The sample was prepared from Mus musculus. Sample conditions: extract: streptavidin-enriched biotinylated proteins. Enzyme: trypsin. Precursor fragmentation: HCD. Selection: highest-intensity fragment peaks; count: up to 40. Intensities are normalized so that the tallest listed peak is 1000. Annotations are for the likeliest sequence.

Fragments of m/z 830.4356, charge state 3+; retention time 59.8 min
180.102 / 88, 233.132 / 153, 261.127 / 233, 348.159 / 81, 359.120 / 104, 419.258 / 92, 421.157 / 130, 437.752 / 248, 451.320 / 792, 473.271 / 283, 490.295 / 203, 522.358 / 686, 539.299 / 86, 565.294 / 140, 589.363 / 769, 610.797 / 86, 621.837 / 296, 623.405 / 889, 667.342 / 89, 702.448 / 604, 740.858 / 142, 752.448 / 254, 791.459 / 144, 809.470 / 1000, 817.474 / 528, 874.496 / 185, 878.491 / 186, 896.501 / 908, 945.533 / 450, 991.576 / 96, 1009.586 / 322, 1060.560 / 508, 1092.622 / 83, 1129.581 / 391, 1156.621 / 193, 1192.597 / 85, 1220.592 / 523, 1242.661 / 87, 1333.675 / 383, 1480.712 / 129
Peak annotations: y1 (451.320), y2 (522.358), y3 (623.405), y4 (752.448), y5 (809.470), y6 (896.501), y7 (1009.586), y8 (1156.621), y16³⁺ (667.342), b1 (419.258), b2 (490.295), b3 (589.363), b4 (702.448), b5 (817.474), b6 (874.496), b7 (945.533), b8 (1060.560), b9 (1220.592), b10 (1333.675), b11 (1480.712), y5-H2O (791.459), y6-H2O (878.491), y7-H2O (991.576), y8-CH4SO (1092.622), b2-NH3 (473.271), a9 (1192.597), int. IM(ox)-CO (233.132), int. IM(ox) (261.127), int. M(ox)LS (348.159), int. DGAD (359.120), int. C(cam)IM(ox) (421.157)
First choice: (tmtpro)-NAVLDGADC(cam)IM(ox)LSGETAK(tmtpro)
Estimated probability: 99%
Also possible: none found
Mods: a TMTpro tag on the N-terminus, carbamidomethylation on C9, oxidation on M11 and a TMTpro tag on K18
Formula: C92[13C]14H179N23[15N]4O36S2
Share of listed intensity explained: 88%
Backbone bonds with an ion: 17 of 17
Order not shown by the fragments: none